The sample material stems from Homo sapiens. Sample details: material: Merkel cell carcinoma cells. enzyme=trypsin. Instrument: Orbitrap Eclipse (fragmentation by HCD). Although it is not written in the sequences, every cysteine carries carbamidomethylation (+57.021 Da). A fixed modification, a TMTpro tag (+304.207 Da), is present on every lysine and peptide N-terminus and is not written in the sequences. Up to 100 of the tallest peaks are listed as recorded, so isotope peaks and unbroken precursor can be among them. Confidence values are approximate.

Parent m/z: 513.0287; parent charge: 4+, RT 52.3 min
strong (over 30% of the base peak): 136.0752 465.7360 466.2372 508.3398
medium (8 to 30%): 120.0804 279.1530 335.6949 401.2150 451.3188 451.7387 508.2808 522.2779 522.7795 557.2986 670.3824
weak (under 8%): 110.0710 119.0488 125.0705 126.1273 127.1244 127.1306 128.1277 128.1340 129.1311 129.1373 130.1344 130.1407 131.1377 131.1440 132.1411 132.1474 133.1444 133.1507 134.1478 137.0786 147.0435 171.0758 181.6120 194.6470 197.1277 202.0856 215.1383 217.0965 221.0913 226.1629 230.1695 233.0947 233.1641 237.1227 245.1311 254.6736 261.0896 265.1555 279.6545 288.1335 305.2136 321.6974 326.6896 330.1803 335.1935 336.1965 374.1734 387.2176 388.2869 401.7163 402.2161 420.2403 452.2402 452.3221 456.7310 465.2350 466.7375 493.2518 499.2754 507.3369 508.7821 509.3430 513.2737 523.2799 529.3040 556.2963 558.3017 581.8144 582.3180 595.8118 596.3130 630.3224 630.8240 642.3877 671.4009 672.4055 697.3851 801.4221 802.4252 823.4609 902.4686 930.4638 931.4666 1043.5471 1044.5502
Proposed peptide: DHIMEIFSTYGK
Estimated probability: 99%
PTMs: only the fixed ones
Molecular formula: C81[13C]14H147N17[15N]4O26S
Monoisotopic mass: 2048.0898 Da
Precursor mass error: -2.0 ppm
Matched intensity: 88%
Bond coverage: 10 of 11
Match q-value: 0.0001
Neutral mass: 2048.086 Da
Fragment matches: 110.0710 immonium H, 120.0804 immonium F, 126.1273 reporter ion, 127.1244 reporter ion, 127.1306 reporter ion, 128.1277 reporter ion, 128.1340 reporter ion, 129.1311 reporter ion, 129.1373 reporter ion, 130.1344 reporter ion, 130.1407 reporter ion, 131.1377 reporter ion, 131.1440 reporter ion, 132.1411 reporter ion, 132.1474 reporter ion, 133.1444 reporter ion, 133.1507 reporter ion, 134.1478 reporter ion, 136.0752 immonium Y, 137.0786 immonium Y iso1, 221.0913 YG internal, 226.1629 y1^2, 233.0947 ME-CO internal, 245.1311 IM internal, 254.6736 y2^2, 261.0896 ME internal, 279.1530 b2^2, 279.6545 b2^2 iso1, 305.2136 tag ion, 326.6896 b3-H2O^2, 335.6949 b3^2, 336.1965 b3^2 iso1, 374.1734 IME internal, 401.2150 b4^2, 401.7163 b4^2 iso1, 402.2161 b4^2 iso2, 420.2403 b1, 451.3188 y1, 452.3221 y1 iso1, 456.7310 b5-H2O^2, 465.7360 b5^2, 466.2372 b5^2 iso1, 466.7375 b5^2 iso2, 508.3398 y2, 509.3430 y2 iso1, 522.2779 b6^2, 522.7795 b6^2 iso1, 523.2799 b6^2 iso2, 529.3040 a2, 557.2986 b2, 558.3017 b2 iso1, 595.8118 b7^2, 596.3130 b7^2 iso1, 630.3224 b8-H2O^2, 630.8240 b8-H2O^2 iso1, 642.3877 a3, 670.3824 b3, 671.4009 y3, 672.4055 y3 iso1, 801.4221 b4, 802.4252 b4 iso1, 902.4686 a5, 930.4638 b5, 931.4666 b5 iso1, 1043.5471 b6, 1044.5502 b6 iso1